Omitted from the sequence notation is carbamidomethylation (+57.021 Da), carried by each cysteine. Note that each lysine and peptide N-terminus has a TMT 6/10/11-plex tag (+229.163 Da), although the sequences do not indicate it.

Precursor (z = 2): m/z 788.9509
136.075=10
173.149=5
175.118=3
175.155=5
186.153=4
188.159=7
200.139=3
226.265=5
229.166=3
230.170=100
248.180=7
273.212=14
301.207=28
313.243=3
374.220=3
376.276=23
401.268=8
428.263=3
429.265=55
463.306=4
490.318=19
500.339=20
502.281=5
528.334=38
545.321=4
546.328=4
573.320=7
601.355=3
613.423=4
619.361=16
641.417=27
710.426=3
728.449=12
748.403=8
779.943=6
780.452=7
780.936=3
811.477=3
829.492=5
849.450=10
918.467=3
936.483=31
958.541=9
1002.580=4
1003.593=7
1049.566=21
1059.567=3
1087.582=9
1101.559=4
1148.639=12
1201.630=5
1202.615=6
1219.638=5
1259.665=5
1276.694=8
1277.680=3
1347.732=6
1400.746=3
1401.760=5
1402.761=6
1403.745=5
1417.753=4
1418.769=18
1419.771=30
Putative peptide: AQVISTEENK, 99%
Mods: only the fixed ones
Calculated mass: 1575.8874 Da
Explained intensity: 71%
Backbone bonds with an ion: 9 of 9
From protein: Tudor domain-containing protein 7 (TDRD7, Q8NHU6)
Protein positions: 532-541
Organism: Homo sapiens
Neutral mass: 1575.887 Da
Order not fixed by the main ion series: none
Fragment annotation: intact tag (230.170), a(1) (273.212), b(1) (301.207), y(1) (376.276), a(2) (401.268), b(2) (429.265), y(2) (490.318), a(3) (500.339), b(3) (528.334), y(3)-H2O (601.355), a(4) (613.423), y(3) (619.361), b(4) (641.417), b(5) (728.449), y(4) (748.403), precursor-H2O²⁺ (779.943), precursor-H2O²⁺ isotope (780.452), b(6) (829.492), y(5) (849.450), y(6)-H2O (918.467), y(6) (936.483), b(7) (958.541), y(7) (1049.566), b(8) (1087.582), y(8) (1148.639), b(9) (1201.630), y(9)-NH3 (1259.665), y(9) (1276.694)

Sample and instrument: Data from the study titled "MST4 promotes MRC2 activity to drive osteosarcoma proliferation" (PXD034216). Origin (species): Homo sapiens. Conditions of this sample: strain: SaOS-2; material: osteosarcoma cells; tmt mix: MST4 overexpression and empty vector control, three replicates each. The digest was prepared with trypsin. Run on Orbitrap Fusion, fragmented with HCD.